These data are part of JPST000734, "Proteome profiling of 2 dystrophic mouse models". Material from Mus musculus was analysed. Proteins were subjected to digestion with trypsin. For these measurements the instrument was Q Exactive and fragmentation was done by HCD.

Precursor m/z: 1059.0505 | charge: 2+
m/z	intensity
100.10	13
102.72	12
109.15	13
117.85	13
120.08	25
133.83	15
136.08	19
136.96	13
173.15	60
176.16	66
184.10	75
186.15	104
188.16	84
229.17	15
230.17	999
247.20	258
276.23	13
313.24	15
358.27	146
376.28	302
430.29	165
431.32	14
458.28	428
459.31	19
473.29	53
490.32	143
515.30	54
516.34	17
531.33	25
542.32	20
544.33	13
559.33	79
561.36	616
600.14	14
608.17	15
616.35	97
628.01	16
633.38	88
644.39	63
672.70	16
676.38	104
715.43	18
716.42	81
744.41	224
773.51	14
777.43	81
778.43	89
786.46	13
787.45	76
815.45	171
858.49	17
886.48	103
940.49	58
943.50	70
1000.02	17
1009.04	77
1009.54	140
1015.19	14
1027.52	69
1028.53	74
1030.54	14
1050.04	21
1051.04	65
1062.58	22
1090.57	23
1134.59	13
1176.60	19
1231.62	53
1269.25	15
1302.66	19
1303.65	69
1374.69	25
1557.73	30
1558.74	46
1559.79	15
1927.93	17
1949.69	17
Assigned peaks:
m/z 120.08: immonium F
m/z 136.08: immonium Y
m/z 230.17: whole tag
m/z 358.27: y1-H2O
m/z 376.28: y1
m/z 430.29: a1
m/z 458.28: b1
m/z 473.29: y2-NH3
m/z 490.32: y2
m/z 531.33: a2
m/z 544.33: y3-NH3
m/z 559.33: b2
m/z 561.36: y3
m/z 616.35: b3
m/z 676.38: y4
m/z 716.42: a4
m/z 744.41: b4
m/z 777.43: y5
m/z 787.45: a5
m/z 815.45: b5
m/z 858.49: a6
m/z 886.48: b6
m/z 940.49: y6
m/z 943.50: b7
m/z 1027.52: y7
m/z 1028.53: y7 13C
m/z 1050.04: p-H2O^2
m/z 1062.58: a8
m/z 1090.57: b8
m/z 1231.62: y9
m/z 1302.66: y10
Peptide candidates:
#1 [TMT6plex]-K[Succinyl]TGQAAGFSYTDANK[TMT6plex] (confidence 90%)
Elemental formula: C87[13C]8H147N21[15N]2O31; Calculated mass: 2116.0842 Da; Error: +1.0 ppm; Cleavages seen: 14 of 14; From protein: Cytochrome c, somatic (Cycs, P62897); Taxon: Mus musculus; Precursor neutral mass: 2116.086 Da; Order not fixed by the main ion series: none